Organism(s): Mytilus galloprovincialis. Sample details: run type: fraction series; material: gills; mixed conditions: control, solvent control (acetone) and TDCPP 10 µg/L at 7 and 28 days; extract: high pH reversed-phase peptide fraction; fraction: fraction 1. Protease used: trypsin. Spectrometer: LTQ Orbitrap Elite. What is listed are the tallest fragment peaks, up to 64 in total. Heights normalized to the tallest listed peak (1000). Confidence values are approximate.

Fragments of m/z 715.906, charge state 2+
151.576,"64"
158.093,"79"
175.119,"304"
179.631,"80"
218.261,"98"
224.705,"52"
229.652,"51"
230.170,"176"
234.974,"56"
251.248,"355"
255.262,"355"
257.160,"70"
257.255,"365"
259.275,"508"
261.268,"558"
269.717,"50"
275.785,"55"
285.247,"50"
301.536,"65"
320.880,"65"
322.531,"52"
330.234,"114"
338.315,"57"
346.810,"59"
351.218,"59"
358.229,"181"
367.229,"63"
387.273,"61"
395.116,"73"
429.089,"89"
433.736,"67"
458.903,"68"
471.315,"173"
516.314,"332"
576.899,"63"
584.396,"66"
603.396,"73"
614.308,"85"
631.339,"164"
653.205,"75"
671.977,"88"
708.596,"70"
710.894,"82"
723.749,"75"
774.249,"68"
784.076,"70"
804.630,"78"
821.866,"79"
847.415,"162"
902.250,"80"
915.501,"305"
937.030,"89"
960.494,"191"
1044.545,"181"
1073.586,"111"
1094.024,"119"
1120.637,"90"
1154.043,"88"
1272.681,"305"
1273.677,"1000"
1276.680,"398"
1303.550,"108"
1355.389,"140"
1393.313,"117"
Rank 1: [+229.1629]-QILSEDELVR
How sure: 99%
Competing matches: -
Modified residues: a TMT 6/10/11-plex tag on the N-terminus | Formula: C59[13C]4H108N15[15N]O21 | Explained intensity: 29% | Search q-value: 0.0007 | Measured neutral mass: 1429.797 Da | Order taken from the database: S4-E5, L8-V9
Marked peaks: 158.093 (y1-NH3+); 175.119 (y1+); 230.170 (tag ion); 257.160 (y2-NH3+); 330.234 (a1+); 358.229 (b1+); 387.273 (y3+); 471.315 (b2+); 516.314 (y4+); 584.396 (b3+); 614.308 (y5-NH3+); 631.339 (y5+); 847.415 (y7+); 915.501 (b6+); 960.494 (y8+); 1044.545 (b7+); 1073.586 (y9+)